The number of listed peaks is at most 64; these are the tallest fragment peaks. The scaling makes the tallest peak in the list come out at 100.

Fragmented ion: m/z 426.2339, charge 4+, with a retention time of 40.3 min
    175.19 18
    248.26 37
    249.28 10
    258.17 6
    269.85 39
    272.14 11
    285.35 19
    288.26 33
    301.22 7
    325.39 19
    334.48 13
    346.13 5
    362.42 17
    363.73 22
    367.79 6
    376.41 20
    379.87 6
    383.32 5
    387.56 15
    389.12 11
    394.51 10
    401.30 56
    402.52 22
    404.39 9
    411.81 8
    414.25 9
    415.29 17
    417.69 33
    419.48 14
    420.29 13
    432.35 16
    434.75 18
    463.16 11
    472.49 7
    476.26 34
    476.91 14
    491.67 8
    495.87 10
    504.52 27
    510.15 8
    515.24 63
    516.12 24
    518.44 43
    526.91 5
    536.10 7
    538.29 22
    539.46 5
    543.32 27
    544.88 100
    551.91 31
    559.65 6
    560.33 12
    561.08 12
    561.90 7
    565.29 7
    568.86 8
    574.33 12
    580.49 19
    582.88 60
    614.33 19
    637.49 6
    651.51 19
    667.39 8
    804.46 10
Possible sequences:
1. (tmt)-ANQAHFHEHILR - 99%
Theoretical neutral mass: 1700.9062 Da | Intensity explained: 54% | Cleavages seen: 11 of 11 | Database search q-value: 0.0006 | From protein: Methionyl-tRNA synthetase (PAPYR_8011, A0ABQ8UIQ8) | Position in protein: 266-277 | Protein's organism: Paratrimastix pyriformis | Measured neutral mass: 1700.906 Da | Peptide ends: one end was not made by the enzyme | Residues whose order the peaks leave open: none
Identified fragments: 175.19 [y1], 269.85 [y4++], 288.26 [y2], 301.22 [b1], 376.41 [b5++], 383.32 [y3-H2O], 387.56 [y9+++], 401.30 [y3], 415.29 [b2], 476.26 [y7++], 515.24 [a3], 518.44 [b7++], 538.29 [y4], 539.46 [y4 iso1], 543.32 [b3], 544.88 [y8++], 580.49 [y9++], 582.88 [b8++], 614.33 [b4], 651.51 [b9++], 667.39 [y5], 804.46 [y6]

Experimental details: The sample originates from Paratrimastix pyriformis. Experimental condition: material: cells; tmt channels: differential centrifugation subcellular fractions (LOPIT). The enzyme used for digestion was trypsin. Instrument used: Orbitrap Fusion. Fragmentation used: CID. MS2 resolution: low (0.5 m/z tolerance).